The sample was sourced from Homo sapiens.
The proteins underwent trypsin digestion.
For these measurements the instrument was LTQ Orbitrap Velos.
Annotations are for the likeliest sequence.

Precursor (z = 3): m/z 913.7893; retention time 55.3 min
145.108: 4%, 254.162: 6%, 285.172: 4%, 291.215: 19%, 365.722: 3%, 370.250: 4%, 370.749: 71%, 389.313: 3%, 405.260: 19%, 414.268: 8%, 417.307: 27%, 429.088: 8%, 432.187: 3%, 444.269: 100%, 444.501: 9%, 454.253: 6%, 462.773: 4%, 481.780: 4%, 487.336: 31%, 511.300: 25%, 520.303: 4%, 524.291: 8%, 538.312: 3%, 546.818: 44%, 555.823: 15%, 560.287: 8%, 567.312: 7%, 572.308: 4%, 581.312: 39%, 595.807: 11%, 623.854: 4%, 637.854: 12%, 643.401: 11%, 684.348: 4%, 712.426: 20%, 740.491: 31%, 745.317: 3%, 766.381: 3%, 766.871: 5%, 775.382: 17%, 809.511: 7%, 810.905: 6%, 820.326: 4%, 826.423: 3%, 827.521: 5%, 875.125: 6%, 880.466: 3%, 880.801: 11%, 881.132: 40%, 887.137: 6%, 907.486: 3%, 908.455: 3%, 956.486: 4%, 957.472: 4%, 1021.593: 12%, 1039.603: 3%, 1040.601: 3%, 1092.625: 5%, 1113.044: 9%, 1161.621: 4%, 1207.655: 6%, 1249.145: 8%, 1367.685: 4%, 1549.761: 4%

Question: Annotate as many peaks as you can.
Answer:
tag ion 145.108
internal-PR 254.162
y1+ 291.215
b4++ 365.722
y5++ 370.749
a1+ 389.313
y6-H3PO4++ 405.260
b1+ 417.307
internal-PYGN 432.187
y6++ 454.253
y7-H3PO4++ 462.773
y3+ 487.336
y8-H3PO4++ 511.300
b7++ 524.291
y9-H3PO4++ 546.818
y8++ 560.287
b8-H2O++ 572.308
b8++ 581.312
y9++ 595.807
b9++ 637.854
b3+ 643.401
y11-H3PO4++ 684.348
b4-H2O+ 712.426
y5+ 740.491
b11-H2O++ 766.381
b11-NH3++ 766.871
b11++ 775.382
y6-H3PO4+ 809.511
b12++ 810.905
y14-H3PO4++ 826.423
precursor-H3PO4+++ 881.132
y6+ 907.486
y16-H3PO4++ 956.486
y8-H3PO4+ 1021.593
y9-H3PO4+ 1092.625
y19-H3PO4++ 1113.044
b8+ 1161.621
y10-H3PO4+ 1207.655
y11-H3PO4+ 1367.685
b11+ 1549.761

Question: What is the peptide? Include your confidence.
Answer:
#1 (itraq4)-K(itraq4)PESPYGNLC(cam)DAPDS(ph)PRPVK(itraq4) - 99%

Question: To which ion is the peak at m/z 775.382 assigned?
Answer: m/z 775.382 is due to b11++, that is, the first 11 residues (KPESPYGNLCD), charge 2+.